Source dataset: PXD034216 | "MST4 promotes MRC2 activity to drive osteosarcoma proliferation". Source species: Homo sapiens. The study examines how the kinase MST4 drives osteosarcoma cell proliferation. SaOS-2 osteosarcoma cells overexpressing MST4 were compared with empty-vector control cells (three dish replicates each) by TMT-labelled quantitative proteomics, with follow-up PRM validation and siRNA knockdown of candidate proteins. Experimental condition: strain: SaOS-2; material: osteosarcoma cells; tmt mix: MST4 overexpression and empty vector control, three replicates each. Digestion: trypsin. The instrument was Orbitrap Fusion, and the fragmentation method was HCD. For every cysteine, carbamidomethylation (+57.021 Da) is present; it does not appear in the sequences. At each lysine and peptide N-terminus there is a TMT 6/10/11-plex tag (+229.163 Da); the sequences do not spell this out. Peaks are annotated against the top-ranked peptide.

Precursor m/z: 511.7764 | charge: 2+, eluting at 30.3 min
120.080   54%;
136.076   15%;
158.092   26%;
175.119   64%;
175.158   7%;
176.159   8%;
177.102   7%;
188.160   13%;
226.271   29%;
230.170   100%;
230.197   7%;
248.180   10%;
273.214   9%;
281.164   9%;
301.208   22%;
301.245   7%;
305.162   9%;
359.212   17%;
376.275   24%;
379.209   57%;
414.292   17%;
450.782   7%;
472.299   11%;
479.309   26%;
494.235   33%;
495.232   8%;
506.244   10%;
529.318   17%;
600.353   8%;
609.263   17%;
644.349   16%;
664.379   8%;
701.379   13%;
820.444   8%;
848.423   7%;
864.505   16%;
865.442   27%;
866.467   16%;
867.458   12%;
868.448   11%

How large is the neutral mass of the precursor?
Applying (m/z − 1.00728) × 2 yields 1021.538 Da.

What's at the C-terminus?
Arginine, R.

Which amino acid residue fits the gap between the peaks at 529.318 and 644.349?
The peaks are 115.031 apart, matching aspartate (D) with residue mass 115.027.

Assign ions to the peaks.
175.119 [y1], 379.209 [y3], 494.235 [y4], 609.263 [y5], 301.208 [b1], 414.292 [b2], 529.318 [b3], 644.349 [b4], 158.092 [y1-NH3], 305.162 [y2-NH3], 273.214 [a1], 120.080 [immonium F], 230.170 [cleaved tag]

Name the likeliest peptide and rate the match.
AIN[Deamidated]DGFR
Estimated probability: 0.98

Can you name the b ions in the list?
b1, b2, b3 and b4.

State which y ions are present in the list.
y1, y3, y4 and y5.